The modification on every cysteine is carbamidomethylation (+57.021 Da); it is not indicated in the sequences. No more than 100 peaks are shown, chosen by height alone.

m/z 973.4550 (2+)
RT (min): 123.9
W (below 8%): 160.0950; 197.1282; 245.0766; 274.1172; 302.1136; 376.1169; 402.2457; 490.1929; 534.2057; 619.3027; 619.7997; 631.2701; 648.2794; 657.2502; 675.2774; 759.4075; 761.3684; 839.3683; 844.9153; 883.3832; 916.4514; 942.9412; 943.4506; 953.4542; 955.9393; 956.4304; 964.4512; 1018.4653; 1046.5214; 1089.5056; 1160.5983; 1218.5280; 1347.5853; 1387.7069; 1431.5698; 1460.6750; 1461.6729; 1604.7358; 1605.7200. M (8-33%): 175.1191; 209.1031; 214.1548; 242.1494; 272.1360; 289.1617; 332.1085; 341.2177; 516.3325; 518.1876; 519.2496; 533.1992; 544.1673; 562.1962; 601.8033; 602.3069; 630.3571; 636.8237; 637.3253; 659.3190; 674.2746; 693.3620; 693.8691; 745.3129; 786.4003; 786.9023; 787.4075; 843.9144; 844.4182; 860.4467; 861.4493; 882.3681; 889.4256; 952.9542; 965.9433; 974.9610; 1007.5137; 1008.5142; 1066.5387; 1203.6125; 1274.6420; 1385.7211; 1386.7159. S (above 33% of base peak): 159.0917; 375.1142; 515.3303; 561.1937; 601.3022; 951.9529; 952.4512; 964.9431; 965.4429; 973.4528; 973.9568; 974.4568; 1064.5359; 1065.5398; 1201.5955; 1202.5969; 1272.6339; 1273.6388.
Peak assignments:
imm. W	159.0917
imm. W M+1	160.0950
y1	175.1191
AH internal	209.1031
ED internal	245.0766
y2-NH3	272.1360
DW-CO internal	274.1172
y2	289.1617
DW internal	302.1136
LIN internal	341.2177
b3	375.1142
b3 M+1	376.1169
y3	402.2457
y4	515.3303
y4 M+1	516.3325
a4	533.1992
a4 M+1	534.2057
b4	561.1937
b4 M+1	562.1962
y10^2	601.3022
y10^2 M+1	601.8033
y10^2 M+2	602.3069
y5	630.3571
y11^2	636.8237
y11^2 M+1	637.3253
b5	674.2746
b5 M+1	675.2774
y12^2	693.3620
y12^2 M+1	693.8691
b6	745.3129
y13^2	786.4003
y13^2 M+1	786.9023
y13^2 M+2	787.4075
y14^2	843.9144
y14^2 M+1	844.4182
y14^2 M+2	844.9153
y7	860.4467
y7 M+1	861.4493
b7	882.3681
precursor-H2O^2	964.4512
precursor-NH3^2	964.9431
precursor-NH3^2 M+1	965.4429
precursor-NH3^2 M+2	965.9433
precursor^2	973.4528
precursor^2 M+1	973.9568
precursor^2 M+2	974.4568
precursor^2 M+3	974.9610
y8	1007.5137
y8 M+1	1008.5142
y9-H2O	1046.5214
y9	1064.5359
y9 M+1	1065.5398
y9 M+2	1066.5387
y10	1201.5955
y10 M+1	1202.5969
y11	1272.6339
y11 M+1	1273.6388
y11 M+2	1274.6420
y12	1385.7211
y12 M+1	1386.7159
b12	1431.5698
Putative peptide: [Carbamyl]-SEDWIAHGFTEDLINR
Confidence in the match: 90%
Mods: carbamylation on the N-terminus
Formula: C85H124N24O29
Theoretical neutral mass: 1944.8966 Da
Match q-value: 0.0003
Observed mass: 1944.895 Da
Order not shown by the fragments: S1-E2, T10-E11

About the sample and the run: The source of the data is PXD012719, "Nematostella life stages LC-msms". Sample species: Nematostella vectensis. Digest: trypsin. Recorded with HCD fragmentation (instrument: Q Exactive).